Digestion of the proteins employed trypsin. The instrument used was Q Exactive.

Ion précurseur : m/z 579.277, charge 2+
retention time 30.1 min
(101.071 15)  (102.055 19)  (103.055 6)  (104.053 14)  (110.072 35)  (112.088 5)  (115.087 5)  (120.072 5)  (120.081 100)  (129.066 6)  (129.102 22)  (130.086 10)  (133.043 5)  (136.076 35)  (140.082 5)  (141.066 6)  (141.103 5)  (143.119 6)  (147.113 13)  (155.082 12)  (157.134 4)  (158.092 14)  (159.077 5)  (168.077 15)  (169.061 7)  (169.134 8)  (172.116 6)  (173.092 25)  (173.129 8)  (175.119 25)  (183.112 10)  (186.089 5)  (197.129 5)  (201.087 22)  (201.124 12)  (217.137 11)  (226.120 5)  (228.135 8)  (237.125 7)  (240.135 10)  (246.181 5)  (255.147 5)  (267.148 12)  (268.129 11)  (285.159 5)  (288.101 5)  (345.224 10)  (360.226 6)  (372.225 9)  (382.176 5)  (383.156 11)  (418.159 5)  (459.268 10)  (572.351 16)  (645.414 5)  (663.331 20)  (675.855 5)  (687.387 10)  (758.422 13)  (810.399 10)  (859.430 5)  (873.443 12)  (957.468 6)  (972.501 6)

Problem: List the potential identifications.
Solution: AEFFSSENVK (confidence 99%)

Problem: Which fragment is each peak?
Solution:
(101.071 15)[n/a]  (102.055 19)[immonium E]  (103.055 6)[n/a]  (104.053 14)[n/a]  (110.072 35)[n/a]  (112.088 5)[n/a]  (115.087 5)[n/a]  (120.072 5)[n/a]  (120.081 100)[immonium F]  (129.066 6)[n/a]  (129.102 22)[y_1-H2O]  (130.086 10)[y_1-NH3]  (133.043 5)[n/a]  (136.076 35)[n/a]  (140.082 5)[n/a]  (141.066 6)[n/a]  (141.103 5)[n/a]  (143.119 6)[n/a]  (147.113 13)[y_1]  (155.082 12)[n/a]  (157.134 4)[n/a]  (158.092 14)[n/a]  (159.077 5)[n/a]  (168.077 15)[n/a]  (169.061 7)[n/a]  (169.134 8)[n/a]  (172.116 6)[n/a]  (173.092 25)[a_2]  (173.129 8)[n/a]  (175.119 25)[n/a]  (183.112 10)[n/a]  (186.089 5)[n/a]  (197.129 5)[n/a]  (201.087 22)[b_2]  (201.124 12)[n/a]  (217.137 11)[n/a]  (226.120 5)[n/a]  (228.135 8)[n/a]  (237.125 7)[n/a]  (240.135 10)[n/a]  (246.181 5)[y_2]  (255.147 5)[n/a]  (267.148 12)[n/a]  (268.129 11)[n/a]  (285.159 5)[n/a]  (288.101 5)[n/a]  (345.224 10)[n/a]  (360.226 6)[y_3]  (372.225 9)[n/a]  (382.176 5)[internal-FFS]  (383.156 11)[n/a]  (418.159 5)[internal-SSEN]  (459.268 10)[n/a]  (572.351 16)[n/a]  (645.414 5)[n/a]  (663.331 20)[y_6]  (675.855 5)[n/a]  (687.387 10)[n/a]  (758.422 13)[n/a]  (810.399 10)[y_7]  (859.430 5)[n/a]  (873.443 12)[n/a]  (957.468 6)[y_8]  (972.501 6)[n/a]

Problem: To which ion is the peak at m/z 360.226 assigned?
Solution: The peak at m/z 360.226 is assigned to y_3, which represents the last 3 residues (NVK), charge 1+.

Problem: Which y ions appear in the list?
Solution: y1, y2, y3, y6, y7 and y8.

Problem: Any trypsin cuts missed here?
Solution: None were missed.